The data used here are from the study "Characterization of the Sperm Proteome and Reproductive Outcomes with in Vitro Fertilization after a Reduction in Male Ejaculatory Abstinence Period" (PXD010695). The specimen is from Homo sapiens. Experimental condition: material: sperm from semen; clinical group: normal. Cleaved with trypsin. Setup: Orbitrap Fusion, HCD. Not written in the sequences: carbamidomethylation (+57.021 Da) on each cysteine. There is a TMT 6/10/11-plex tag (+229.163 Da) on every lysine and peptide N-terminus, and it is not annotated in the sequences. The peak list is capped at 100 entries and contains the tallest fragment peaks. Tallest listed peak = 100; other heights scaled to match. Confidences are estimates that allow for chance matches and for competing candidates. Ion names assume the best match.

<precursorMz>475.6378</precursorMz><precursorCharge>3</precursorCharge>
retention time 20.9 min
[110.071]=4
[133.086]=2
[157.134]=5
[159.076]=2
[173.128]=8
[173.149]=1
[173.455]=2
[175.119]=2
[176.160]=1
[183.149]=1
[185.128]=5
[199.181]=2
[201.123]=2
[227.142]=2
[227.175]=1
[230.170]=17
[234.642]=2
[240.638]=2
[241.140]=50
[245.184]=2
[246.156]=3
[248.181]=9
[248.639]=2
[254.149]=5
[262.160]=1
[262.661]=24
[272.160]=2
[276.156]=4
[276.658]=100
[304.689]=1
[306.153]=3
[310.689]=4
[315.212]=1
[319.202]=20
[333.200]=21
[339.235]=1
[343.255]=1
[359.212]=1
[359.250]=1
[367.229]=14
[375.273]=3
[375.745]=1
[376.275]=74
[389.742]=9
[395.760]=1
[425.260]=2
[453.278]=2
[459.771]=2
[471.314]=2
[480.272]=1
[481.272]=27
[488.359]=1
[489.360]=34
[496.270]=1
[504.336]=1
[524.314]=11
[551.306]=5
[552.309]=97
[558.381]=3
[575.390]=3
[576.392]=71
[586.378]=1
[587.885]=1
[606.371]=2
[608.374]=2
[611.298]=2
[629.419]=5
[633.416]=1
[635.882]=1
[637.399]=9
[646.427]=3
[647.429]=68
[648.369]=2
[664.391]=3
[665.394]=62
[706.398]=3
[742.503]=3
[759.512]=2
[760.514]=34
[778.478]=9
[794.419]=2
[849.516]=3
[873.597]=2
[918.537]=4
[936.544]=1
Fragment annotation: immonium H (110.07), internal-AI-CO (157.13), internal-AS (159.08), internal-SI-CO (173.13), internal-AI (185.13), internal-IL-CO (199.18), internal-SI (201.12), internal-IL (227.18), tag ion (230.17), b2++ (241.14), y2++ (245.18), internal-LAS-H2O (254.15), internal-LAS (272.16), b3++ (276.66), y4-H2O++ (315.21), b4++ (333.20), a1 (339.24), y1-NH3 (359.25), b1 (367.23), y1 (376.28), b5++ (389.74), b6++ (425.26), a2 (453.28), b7-H2O++ (459.77), b2 (481.27), y2 (489.36), a3 (524.31), b3 (552.31), y3-H2O (558.38), y3 (576.39), y4-H2O (629.42), a4 (637.40), y4 (647.43), b4-NH3 (648.37), b4 (665.39), y5-H2O (742.50), y5 (760.51), b5 (778.48), b6 (849.52), y6 (873.60), b7-H2O (918.54), b7 (936.54)
Hits:
* HNAILASIK	0.99
Modified residues: only the fixed ones; Calculated mass: 1423.8917 Da; Intensity explained: 85%; Bonds covered: 8 of 8; Protein match: Cilia- and flagella-associated protein 53 (CFAP53, Q96M91); Location: 47-55; Organism: Homo sapiens; Observed mass: 1423.892 Da; Residues whose order the peaks leave open: none